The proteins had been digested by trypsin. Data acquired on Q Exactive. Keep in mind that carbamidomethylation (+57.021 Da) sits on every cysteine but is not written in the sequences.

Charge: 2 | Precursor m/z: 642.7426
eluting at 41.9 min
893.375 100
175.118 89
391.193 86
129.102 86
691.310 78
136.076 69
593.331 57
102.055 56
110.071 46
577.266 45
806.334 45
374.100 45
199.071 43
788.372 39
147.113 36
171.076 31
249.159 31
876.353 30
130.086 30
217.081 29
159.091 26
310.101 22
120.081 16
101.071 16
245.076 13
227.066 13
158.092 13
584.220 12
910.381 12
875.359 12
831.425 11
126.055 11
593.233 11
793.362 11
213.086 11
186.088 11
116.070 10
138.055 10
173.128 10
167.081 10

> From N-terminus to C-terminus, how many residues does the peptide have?
Residues: 10.

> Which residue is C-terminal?
R, that is, arginine.

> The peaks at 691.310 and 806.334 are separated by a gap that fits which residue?
Taking the difference yields 115.024, in agreement with aspartate (D), residue mass 115.027.

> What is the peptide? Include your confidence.
EDM(+15.99)SDNWSER (confidence 0.99)

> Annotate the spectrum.
y_1+ 175.118
y_3+ 391.193
y_4+ 577.266
y_5+ 691.310
y_6+ 806.334
y_7+ 893.375
b_2+ 245.076
y_1-NH3+ 158.092
y_7-H2O+ 875.359
y_7-NH3+ 876.353
b_2-H2O+ 227.066
b_3-H2O+ 374.100
a_1+ 102.055
a_2+ 217.081
immonium W 159.091

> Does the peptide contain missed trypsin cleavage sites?
No, none.

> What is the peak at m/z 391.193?
m/z 391.193 represents y_3+, namely the last 3 residues (SER), charge 1+.

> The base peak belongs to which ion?
m/z 893.375 represents y_7+, namely the last 7 residues (SDNWSER), charge 1+.

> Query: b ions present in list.
b2.